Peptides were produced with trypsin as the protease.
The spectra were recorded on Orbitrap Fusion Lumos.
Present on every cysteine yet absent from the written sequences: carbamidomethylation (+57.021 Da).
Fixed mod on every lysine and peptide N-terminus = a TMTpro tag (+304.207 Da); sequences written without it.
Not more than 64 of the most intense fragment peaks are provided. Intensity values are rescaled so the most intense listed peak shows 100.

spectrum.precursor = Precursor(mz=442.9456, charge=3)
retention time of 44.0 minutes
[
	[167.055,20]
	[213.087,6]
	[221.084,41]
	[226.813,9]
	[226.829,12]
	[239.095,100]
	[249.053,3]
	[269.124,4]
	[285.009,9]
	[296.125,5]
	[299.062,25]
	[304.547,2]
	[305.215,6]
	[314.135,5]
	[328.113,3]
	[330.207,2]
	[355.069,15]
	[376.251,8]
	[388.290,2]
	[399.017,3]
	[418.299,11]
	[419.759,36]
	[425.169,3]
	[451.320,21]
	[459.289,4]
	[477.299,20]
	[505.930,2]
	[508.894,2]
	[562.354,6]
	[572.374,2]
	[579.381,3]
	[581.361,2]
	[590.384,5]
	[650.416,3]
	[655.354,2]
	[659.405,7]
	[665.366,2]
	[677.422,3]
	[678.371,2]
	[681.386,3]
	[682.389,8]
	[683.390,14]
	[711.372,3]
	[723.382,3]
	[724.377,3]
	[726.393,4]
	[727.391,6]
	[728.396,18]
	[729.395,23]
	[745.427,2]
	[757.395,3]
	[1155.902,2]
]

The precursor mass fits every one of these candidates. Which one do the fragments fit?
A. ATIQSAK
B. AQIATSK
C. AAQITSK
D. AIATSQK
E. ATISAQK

Selected: E, ATISAQK. Totals of matched b and y ions: 4 for A, 2 for B, 2 for C, 4 for D and 7 for E.

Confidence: very high
Fragment matches: intact tag at 305.215; b1+ at 376.251; y1+ at 451.320; b2-H2O+ at 459.289; b2+ at 477.299; y2-NH3+ at 562.354; b3-H2O+ at 572.374; y2+ at 579.381; b3+ at 590.384; y3+ at 650.416; b4-H2O+ at 659.405; b4+ at 677.422